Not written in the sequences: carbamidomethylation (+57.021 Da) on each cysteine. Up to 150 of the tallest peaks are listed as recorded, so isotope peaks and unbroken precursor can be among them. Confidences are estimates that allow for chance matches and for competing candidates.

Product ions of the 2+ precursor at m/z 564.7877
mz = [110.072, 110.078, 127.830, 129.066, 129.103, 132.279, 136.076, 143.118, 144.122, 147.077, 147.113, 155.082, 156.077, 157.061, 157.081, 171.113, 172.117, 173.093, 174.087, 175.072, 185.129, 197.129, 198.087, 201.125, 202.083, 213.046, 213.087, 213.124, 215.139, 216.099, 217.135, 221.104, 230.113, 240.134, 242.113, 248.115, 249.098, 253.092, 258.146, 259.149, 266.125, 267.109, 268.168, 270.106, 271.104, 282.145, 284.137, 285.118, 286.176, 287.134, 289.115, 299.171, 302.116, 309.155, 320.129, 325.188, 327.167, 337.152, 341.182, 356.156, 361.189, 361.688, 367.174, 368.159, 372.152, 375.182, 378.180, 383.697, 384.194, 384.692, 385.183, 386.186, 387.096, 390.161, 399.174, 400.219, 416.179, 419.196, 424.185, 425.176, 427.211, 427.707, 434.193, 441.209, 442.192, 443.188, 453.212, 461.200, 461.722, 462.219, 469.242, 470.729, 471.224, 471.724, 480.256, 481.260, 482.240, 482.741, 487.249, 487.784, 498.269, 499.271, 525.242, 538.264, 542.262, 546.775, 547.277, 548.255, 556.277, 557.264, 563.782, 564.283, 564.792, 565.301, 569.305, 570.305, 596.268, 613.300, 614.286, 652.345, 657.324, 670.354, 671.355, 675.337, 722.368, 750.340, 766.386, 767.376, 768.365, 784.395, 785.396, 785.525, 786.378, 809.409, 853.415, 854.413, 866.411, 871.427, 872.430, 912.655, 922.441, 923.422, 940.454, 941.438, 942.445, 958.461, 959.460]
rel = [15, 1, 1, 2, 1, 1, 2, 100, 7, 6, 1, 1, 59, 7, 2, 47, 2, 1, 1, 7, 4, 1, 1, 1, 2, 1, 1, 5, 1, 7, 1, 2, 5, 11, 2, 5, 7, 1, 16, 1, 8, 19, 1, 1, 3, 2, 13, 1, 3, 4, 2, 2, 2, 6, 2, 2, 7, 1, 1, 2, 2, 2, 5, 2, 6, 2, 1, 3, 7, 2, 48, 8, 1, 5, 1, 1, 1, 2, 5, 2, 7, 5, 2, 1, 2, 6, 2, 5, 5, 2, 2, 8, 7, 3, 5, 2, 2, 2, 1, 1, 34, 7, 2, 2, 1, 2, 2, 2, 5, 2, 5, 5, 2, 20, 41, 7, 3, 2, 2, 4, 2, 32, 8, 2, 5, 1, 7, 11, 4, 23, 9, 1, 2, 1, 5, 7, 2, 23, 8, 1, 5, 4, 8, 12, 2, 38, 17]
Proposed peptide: GLSSNTALTQH - near certain, 99%
Elemental formula: C46H77N15O18
Theoretical neutral mass: 1127.5571 Da
Error: +3.3 ppm
Backbone bonds with an ion: 9 of 10
Taxon: Homo sapiens
Identified fragments:
ion	m/z
immonium H	110.072
a2	143.118
a2 iso1	144.122
SS-CO internal	147.077
TA-H2O internal	155.082
y1	156.077
SS-H2O internal	157.061
y1 iso1	157.081
b2	171.113
b2 iso1	172.117
TA internal	173.093
SN-CO internal	174.087
SS internal	175.072
AL internal	185.129
LT-H2O internal	197.129
NT-H2O internal	198.087
LS internal	201.125
SN internal	202.083
LT internal	215.139
NT internal	216.099
TQ internal	230.113
b3-H2O	240.134
b3	258.146
b3 iso1	259.149
y2-H2O	266.125
y2-NH3	267.109
TAL-H2O internal	268.168
SSN-H2O internal	271.104
y2	284.137
TAL internal	286.176
NTA internal	287.134
SSN internal	289.115
b4-H2O	327.167
y3-H2O	367.174
y3-NH3	368.159
y7-H2O^2	383.697
y3	385.183
y3 iso1	386.186
SSNT internal	390.161
NTAL internal	400.219
y8-H2O^2	427.211
y8-NH3^2	427.707
b5-H2O	441.209
b5-NH3	442.192
y9-H2O^2	470.729
y9-NH3^2	471.224
y9-NH3^2 iso1	471.724
y4-H2O	480.256
y4-H2O iso1	481.260
y4	498.269
y4 iso1	499.271
b6-H2O	542.262
precursor-NH3^2	556.277
y5	569.305
y5 iso1	570.305
b7-H2O	613.300
y6-H2O	652.345
y6	670.354
y6 iso1	671.355
y7-H2O	766.386
y7-NH3	767.376
y7	784.395
y7 iso1	785.396
y8-H2O	853.415
y8	871.427
y8 iso1	872.430
y9-H2O	940.454
y9-NH3	941.438
y9-NH3 iso1	942.445
y9	958.461
y9 iso1	959.460

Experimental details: In terms of species, the sample is from Homo sapiens. Precursors were fragmented using HCD.